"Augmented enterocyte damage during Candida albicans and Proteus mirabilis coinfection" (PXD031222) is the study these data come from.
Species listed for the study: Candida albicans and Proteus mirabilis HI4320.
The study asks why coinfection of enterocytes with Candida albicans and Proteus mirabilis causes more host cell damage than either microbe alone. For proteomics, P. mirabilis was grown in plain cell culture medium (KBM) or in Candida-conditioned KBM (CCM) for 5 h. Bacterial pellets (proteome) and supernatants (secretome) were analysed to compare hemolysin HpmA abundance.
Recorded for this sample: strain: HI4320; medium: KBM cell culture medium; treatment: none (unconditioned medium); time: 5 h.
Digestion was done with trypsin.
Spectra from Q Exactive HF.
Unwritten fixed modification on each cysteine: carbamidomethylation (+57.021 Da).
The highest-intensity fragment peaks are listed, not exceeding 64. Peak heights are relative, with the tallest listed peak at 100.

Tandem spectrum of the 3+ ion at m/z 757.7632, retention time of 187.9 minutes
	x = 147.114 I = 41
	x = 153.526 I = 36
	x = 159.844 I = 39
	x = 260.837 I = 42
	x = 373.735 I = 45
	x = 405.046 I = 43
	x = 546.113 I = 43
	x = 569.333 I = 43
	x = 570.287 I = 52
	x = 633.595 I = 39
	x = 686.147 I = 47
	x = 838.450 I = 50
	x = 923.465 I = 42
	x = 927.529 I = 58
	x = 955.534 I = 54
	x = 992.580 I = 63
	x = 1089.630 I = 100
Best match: RLGIEEGTVLNPPIFDLFLK (fairly confident, 90%)
Error: +0.1 ppm
Explained intensity: 55%
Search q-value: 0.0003
Protein: Phosphoribosylaminoimidazole-succinocarboxamide synthase (purC, B4EY76)
Location: 104-123
Taxon: Proteus mirabilis
Observed mass: 2270.268 Da
Order not shown by the fragments: R1-E5, E6-V9, L10-N11, P13-L19
Peak assignments: y1 (147.114); b5 (569.333); PPIFD internal (570.287); b8-18 (838.450); a9 (927.529); b9 (955.534); y8 (992.580); y9 (1089.630)